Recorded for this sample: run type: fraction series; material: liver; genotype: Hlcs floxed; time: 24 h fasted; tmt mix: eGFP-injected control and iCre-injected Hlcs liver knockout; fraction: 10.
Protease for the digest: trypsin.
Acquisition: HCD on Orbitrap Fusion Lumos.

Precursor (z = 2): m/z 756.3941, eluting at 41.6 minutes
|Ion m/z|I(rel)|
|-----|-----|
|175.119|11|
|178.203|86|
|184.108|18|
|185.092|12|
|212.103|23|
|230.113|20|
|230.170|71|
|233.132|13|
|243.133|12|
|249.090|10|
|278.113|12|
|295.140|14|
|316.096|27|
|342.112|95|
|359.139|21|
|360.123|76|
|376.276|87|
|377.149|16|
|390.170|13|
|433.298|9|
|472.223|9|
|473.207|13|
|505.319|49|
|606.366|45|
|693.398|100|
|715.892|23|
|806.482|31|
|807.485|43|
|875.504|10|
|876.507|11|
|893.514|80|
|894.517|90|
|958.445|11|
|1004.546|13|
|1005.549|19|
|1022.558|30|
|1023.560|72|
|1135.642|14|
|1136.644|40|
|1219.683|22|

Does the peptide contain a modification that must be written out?
Yes. To report: oxidation on M3 and a TMT 6/10/11-plex tag on K11.

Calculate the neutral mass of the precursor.
Multiplying (m/z − 1.00728) by 2 gives a neutral mass of 1510.774 Da.

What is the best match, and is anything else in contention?
QTM[+15.9949]LESLSTEK[+229.1629] (firm, 99%)

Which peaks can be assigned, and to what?
212.103 = b2-18, 230.113 = b2, 230.170 = cleaved tag, 243.133 = int(LE), 249.090 = int(TM[+15.9949]), 359.139 = b3-18, 360.123 = b3-17, 376.276 = y1, 377.149 = b3, 390.170 = int(M[+15.9949]LE), 472.223 = b4-18, 473.207 = b4-17, 505.319 = y2, 606.366 = y3, 693.398 = y4, 806.482 = y5, 875.504 = y6-18, 876.507 = y6-18 isotope, 893.514 = y6, 894.517 = y6 isotope, 1004.546 = y7-18, 1022.558 = y7, 1135.642 = y8

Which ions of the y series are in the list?
y1, y2, y3, y4, y5, y6, y7 and y8.

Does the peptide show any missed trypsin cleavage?
None.

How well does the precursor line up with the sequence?
From the calculated m/z, 756.3949, an error of -1.0 ppm follows.